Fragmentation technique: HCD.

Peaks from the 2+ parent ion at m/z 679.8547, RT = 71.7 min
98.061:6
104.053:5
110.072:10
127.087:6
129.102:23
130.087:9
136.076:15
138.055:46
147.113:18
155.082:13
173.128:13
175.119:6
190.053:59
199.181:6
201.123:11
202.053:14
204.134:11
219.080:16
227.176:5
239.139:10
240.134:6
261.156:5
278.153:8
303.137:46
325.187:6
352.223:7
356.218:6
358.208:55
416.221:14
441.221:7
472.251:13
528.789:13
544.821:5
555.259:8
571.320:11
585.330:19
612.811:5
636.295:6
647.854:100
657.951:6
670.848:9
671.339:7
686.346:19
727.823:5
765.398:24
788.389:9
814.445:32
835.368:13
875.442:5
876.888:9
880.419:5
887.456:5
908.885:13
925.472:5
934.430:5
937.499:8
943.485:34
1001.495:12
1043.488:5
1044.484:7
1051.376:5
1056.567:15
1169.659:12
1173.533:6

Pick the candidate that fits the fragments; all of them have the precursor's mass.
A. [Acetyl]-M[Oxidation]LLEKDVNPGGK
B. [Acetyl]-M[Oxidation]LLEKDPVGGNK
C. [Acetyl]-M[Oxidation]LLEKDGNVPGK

Which one? A, [Acetyl]-M[Oxidation]LLEKDVNPGGK. Matched b and y ions: 19 for A, 15 for B and 15 for C.

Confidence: 99%
Ions assigned: 104.053 -> immonium M | 127.087 -> internal PG-CO | 129.102 -> y_1-H2O | 130.087 -> y_1-NH3 | 147.113 -> y_1 | 155.082 -> internal PG | 190.053 -> b_1 | 199.181 -> internal LL-CO | 204.134 -> y_2 | 227.176 -> internal LL | 239.139 -> b_2-CH4SO | 261.156 -> y_3 | 303.137 -> b_2 | 352.223 -> b_3-CH4SO | 356.218 -> internal LLE | 358.208 -> y_4 | 416.221 -> b_3 | 472.251 -> y_5 | 528.789 -> y_10^2+ | 571.320 -> y_6 | 585.330 -> y_11^2+ | 647.854 -> precursor-CH4SO^2+ | 670.848 -> precursor-H2O^2+ | 671.339 -> precursor-NH3^2+ | 686.346 -> y_7 | 788.389 -> b_6 | 814.445 -> y_8 | 887.456 -> b_7 | 925.472 -> y_9-H2O | 937.499 -> b_8-CH4SO | 943.485 -> y_9 | 1001.495 -> b_8 | 1056.567 -> y_10 | 1169.659 -> y_11